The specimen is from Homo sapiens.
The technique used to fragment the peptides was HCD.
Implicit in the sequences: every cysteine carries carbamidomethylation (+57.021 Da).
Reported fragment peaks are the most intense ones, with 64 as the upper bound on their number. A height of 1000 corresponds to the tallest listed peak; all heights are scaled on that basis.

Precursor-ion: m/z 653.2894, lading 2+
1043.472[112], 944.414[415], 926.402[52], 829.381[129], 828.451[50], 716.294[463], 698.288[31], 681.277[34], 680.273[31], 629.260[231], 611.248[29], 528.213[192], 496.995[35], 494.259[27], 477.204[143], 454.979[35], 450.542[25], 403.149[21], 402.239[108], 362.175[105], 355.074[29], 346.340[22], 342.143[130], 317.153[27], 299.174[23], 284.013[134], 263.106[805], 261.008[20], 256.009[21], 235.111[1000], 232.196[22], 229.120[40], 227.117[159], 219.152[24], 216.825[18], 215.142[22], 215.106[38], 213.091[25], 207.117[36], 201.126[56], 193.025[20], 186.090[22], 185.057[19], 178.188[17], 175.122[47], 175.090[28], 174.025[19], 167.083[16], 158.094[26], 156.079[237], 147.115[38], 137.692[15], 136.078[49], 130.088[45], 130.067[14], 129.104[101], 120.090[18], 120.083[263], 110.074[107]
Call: DFVDLSTGEDAH - 0.99
Modifications: none
Matched intensity: 79%
Precursor neutral mass: 1304.564 Da
Residues whose order the peaks leave open: D1-F2, G8-E9
Peaks accounted for: {"156.079": "y1 +H", "227.117": "y2 +A", "342.143": "y3 +D", "528.213": "y5 +GE", "629.260": "y6 +T", "716.294": "y7 +S", "829.381": "y8 +L", "944.414": "y9 +D", "1043.472": "y10 +V", "263.106": "b2 +DF", "362.175": "b3 +V", "477.204": "b4 +D", "611.248": "y6-18", "698.288": "y7-18", "926.402": "y9-18", "235.111": "a2", "201.126": "int LS", "215.106": "int VD", "229.120": "int DL", "403.149": "int TGED", "110.074": "immonium H", "120.083": "immonium F"}